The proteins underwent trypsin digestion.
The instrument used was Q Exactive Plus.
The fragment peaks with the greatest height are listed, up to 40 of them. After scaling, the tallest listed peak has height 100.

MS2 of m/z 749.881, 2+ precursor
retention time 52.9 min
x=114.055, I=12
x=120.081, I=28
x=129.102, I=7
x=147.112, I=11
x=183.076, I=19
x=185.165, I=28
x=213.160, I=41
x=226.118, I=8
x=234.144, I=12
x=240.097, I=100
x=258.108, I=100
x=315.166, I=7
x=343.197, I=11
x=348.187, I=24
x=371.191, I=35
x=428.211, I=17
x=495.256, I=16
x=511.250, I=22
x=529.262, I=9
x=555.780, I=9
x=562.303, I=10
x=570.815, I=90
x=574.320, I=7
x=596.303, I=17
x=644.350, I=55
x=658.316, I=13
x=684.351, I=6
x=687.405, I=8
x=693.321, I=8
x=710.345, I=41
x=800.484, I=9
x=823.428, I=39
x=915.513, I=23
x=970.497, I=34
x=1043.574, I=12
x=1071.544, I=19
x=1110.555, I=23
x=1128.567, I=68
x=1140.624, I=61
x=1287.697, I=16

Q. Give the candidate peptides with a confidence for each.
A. [+42.0106]-ASGLGTFINTFNSK (confident)

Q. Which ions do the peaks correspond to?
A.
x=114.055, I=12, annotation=b1
x=120.081, I=28, annotation=imm(F)
x=129.102, I=7, annotation=y1-H2O
x=147.112, I=11, annotation=y1
x=183.076, I=19, annotation=b2-H2O
x=185.165, I=28, annotation=none
x=213.160, I=41, annotation=none
x=226.118, I=8, annotation=none
x=234.144, I=12, annotation=y2
x=240.097, I=100, annotation=b3-H2O
x=258.108, I=100, annotation=b3
x=315.166, I=7, annotation=internal SGLG
x=343.197, I=11, annotation=a4
x=348.187, I=24, annotation=y3
x=371.191, I=35, annotation=b4
x=428.211, I=17, annotation=b5
x=495.256, I=16, annotation=y4
x=511.250, I=22, annotation=b6-H2O
x=529.262, I=9, annotation=b6
x=555.780, I=9, annotation=y10-H2O^2+
x=562.303, I=10, annotation=none
x=570.815, I=90, annotation=none
x=574.320, I=7, annotation=none
x=596.303, I=17, annotation=y5
x=644.350, I=55, annotation=none
x=658.316, I=13, annotation=b7-H2O
x=684.351, I=6, annotation=y13-H2O^2+
x=687.405, I=8, annotation=none
x=693.321, I=8, annotation=y6-NH3
x=710.345, I=41, annotation=y6
x=800.484, I=9, annotation=none
x=823.428, I=39, annotation=y7
x=915.513, I=23, annotation=none
x=970.497, I=34, annotation=y8
x=1043.574, I=12, annotation=none
x=1071.544, I=19, annotation=y9
x=1110.555, I=23, annotation=y10-H2O
x=1128.567, I=68, annotation=y10
x=1140.624, I=61, annotation=none
x=1287.697, I=16, annotation=none
Probable co-eluting peptide: LVFPQDLLEQGLK [z=2] - 213.160 b2 | 574.320 y5 | 687.405 y6 | 800.484 y7 | 915.513 y8 | 1043.574 y9 | 1140.624 y10 | 1287.697 y11